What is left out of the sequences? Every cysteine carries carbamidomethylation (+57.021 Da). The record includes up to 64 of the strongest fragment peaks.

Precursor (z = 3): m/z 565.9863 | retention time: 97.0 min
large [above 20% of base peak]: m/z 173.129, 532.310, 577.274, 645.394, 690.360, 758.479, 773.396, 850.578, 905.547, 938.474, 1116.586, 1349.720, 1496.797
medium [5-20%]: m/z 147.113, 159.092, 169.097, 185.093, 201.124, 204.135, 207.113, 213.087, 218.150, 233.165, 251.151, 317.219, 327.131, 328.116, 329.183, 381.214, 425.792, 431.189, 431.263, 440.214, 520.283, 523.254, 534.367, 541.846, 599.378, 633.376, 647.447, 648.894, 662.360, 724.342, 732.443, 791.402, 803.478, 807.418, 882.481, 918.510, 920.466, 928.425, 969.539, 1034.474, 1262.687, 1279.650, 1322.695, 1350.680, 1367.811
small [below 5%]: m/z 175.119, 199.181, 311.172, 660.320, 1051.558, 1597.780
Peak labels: 645.394 [y6]; 773.396 [b7-H2O]; 532.310 [y5]; 758.479 [y7]; 690.360 [b6]; 577.274 [b5]; 905.547 [y8]; 938.474 [b8]; 251.151 [b2]; 147.113 [y1]; 791.402 [b7]; 327.131 [internal PDN]; 920.466 [b8-H2O]; 329.183 [internal NLT]; 204.135 [y2]; 431.263 [y4]; 317.219 [y3]; 440.214 [internal PDNL]; 662.360 [a6]; 1051.558 [b9]; 311.172 [internal NLT-H2O]
Candidate sequences:
1) LHPDNLTFILTNLGK: 0.99
Mods: none; Mass error: +0.9 ppm; Matched intensity: 37%; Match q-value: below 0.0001; From protein: Malonyl-CoA:ACP transacylase (MAT) domain-containing protein (g.38079, A0A1B6FMW8); Measured neutral mass: 1694.937 Da; Stretches of unproven order: L1-H2, P3-N5
Likely also present: SIFSWIRPTIDYAK, charge 3, m/z 566.31; its peaks: 201.124 [b2]; 218.150 [y2]; 381.214 [y3]; 1262.687 [y10]; 1349.720 [y11]; 1496.797 [y12]

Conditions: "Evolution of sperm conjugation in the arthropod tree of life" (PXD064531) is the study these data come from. Conditions of this sample: organism: Cuerna striata; material: spermatostyles (pooled from several males); extract: SDS-PAGE gel slice, in-gel tryptic digest; fraction: gel slice 2. Digestion was done with trypsin. The spectra were recorded on Orbitrap Fusion Lumos.